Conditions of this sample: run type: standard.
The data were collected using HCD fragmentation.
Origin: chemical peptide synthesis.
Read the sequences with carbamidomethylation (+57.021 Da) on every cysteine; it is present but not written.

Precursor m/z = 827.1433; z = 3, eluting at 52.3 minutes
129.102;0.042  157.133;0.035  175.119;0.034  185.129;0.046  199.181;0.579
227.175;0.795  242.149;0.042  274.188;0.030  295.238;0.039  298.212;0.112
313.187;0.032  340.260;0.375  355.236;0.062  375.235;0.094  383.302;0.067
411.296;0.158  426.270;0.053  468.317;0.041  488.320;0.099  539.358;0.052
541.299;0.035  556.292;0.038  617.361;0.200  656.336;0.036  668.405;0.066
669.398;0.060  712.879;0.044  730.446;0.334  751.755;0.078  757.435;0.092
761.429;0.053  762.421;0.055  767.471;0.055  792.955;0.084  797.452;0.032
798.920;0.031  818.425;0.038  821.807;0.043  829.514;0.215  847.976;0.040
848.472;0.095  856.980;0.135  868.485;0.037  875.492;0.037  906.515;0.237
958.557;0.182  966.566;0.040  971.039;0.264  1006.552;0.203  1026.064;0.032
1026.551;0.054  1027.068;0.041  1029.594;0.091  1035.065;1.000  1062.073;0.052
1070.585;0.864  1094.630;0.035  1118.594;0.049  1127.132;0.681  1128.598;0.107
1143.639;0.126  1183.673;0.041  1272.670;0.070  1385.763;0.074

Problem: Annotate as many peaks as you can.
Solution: y1 +R at 175.119, y2 +V at 274.188, y3 +T at 375.235, y4 +L at 488.320, y5 +E at 617.361, y6 +L at 730.446, y7 +V at 829.514, y8 +E at 958.557, y9 +A at 1029.594, y10 +N at 1143.639, y11 +E at 1272.670, y12 +L at 1385.763, y13++ +K at 757.435, y14++ +A at 792.955, y15++ +Q at 856.980, y16++ +V at 906.515, y17++ +E at 971.039, y18++ +A at 1006.552, y19++ +G at 1035.065, y20++ +A at 1070.585, y21++ +L at 1127.132, y21+++ at 751.755, y22++ +L at 1183.673, b2 +LL at 227.175, b3 +L at 340.260, b4 +A at 411.296, b5 +G at 468.317, b6 +A at 539.358, b8 +EV at 767.471, b10 +QA at 966.566, b15++ at 761.429, b17++ +EV at 875.492, y15-H2O++ at 847.976, y15-NH3++ at 848.472, y19-H2O++ at 1026.064, y19-NH3++ at 1026.551, y20-NH3++ at 1062.073, a2 at 199.181, a4 at 383.302, int. LA-CO at 157.133, int. LA at 185.129, int. LAG at 242.149, int. LLA at 298.212, int. LAGA at 313.187, int. LLAG at 355.236

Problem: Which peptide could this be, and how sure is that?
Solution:
1. LLLAGAEVQAKLENAEVLELTVR, probability 0.99